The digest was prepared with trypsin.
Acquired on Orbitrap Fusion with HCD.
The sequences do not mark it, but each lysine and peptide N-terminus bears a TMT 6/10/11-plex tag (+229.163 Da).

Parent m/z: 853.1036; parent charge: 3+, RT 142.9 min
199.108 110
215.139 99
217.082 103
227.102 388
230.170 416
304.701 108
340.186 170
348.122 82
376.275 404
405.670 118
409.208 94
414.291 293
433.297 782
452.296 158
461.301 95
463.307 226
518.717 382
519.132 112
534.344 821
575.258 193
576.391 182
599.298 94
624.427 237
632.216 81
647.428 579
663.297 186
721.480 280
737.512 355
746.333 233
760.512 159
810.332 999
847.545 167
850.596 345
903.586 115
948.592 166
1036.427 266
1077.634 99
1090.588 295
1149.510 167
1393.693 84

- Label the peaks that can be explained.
  810.332 (b_5); 534.344 (y_3); 433.297 (y_2); 647.428 (y_4); 230.170 (intact tag); 376.275 (y_1); 227.102 (internal PE); 1036.427 (b_7); 746.333 (b_5-CH4SO); 663.297 (b_4); 340.186 (internal PEI); 1149.510 (b_8); 847.545 (y_6); 948.592 (y_7); 760.512 (y_5); 199.108 (internal PE-CO); 217.082 (internal SE); 215.139 (internal LT); 599.298 (b_4-CH4SO); 348.122 (internal SEM)

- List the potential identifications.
    M[Oxidation]GNDM[Oxidation]PEISEMLTSLLTGK - very strong

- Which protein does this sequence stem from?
  ER membrane protein complex subunit 7 (EMC7, A1ZA83), residues 205 to 223 (shared; other genes: 1).